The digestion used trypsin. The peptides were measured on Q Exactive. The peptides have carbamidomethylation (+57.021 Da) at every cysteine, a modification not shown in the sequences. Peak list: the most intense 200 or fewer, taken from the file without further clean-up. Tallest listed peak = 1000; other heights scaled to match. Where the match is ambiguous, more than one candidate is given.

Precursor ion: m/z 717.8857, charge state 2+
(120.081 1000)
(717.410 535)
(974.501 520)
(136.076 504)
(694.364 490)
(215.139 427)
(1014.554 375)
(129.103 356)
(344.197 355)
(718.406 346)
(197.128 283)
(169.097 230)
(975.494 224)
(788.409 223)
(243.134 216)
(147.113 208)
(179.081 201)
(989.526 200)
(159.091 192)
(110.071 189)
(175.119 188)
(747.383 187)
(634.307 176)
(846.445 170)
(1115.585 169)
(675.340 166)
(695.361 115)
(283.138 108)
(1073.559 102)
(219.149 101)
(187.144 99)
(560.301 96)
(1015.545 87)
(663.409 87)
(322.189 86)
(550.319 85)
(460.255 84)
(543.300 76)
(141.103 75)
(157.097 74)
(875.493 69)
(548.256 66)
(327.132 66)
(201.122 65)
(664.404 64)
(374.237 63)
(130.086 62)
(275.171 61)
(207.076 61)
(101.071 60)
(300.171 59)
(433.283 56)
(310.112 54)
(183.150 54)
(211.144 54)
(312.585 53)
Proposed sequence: LTFVWLDGEVQK (99%)
Modifications: none
Error: +1.0 ppm
Share of listed intensity explained: 42%
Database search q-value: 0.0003
Stretches of unproven order: L1-T2, G8-E9
Peak annotations:
ion	m/z
immonium Q	101.071
immonium F	120.081
y1-H2O	129.103
y1-NH3	130.086
y1	147.113
immonium W	159.091
a2	187.144
b2-H2O	197.128
b2	215.139
y2	275.171
int. WL	300.171
b3-H2O	344.197
y3	374.237
y5	560.301
y6	675.340
y7	788.409
y8	974.501
y9	1073.559